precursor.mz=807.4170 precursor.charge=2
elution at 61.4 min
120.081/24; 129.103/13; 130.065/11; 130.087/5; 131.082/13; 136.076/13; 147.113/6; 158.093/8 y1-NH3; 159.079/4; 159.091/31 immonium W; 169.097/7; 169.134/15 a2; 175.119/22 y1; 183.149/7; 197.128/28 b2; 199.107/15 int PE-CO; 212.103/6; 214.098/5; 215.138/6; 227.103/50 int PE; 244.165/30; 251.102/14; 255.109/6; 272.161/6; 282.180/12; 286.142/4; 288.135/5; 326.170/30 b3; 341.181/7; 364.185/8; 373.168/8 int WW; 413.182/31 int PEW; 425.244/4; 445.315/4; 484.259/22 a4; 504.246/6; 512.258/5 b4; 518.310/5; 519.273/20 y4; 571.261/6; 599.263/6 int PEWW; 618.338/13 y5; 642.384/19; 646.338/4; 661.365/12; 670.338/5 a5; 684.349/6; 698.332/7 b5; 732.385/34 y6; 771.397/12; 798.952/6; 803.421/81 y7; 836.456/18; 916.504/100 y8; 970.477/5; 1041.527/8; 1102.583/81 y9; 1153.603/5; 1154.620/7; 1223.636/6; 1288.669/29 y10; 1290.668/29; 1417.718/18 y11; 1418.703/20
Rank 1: VPEWWLANVAC[Carbamidomethyl]LR - 0.99
Modified residues: carbamidomethylation on C11
Intensity explained: 63%
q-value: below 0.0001
Protein match: Acyl-coenzyme A synthetase ACSM3, mitochondrial (ACSM3, Q53FZ2)
Residues: 130-142
Taxon: Homo sapiens
Order not fixed by the main ion series: V1-P2, A10-L12

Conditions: Origin (species): Homo sapiens. Sample conditions: strain: HEK293T; material: cells; treatment: paclitaxel (mitotic arrest); time: mitosis; medium: DMEM with 10% fetal bovine serum; extract: anti-FLAG immunoprecipitation, in-gel digest. Digestion: trypsin. Fragmentation by HCD; spectra measured on Q Exactive HF.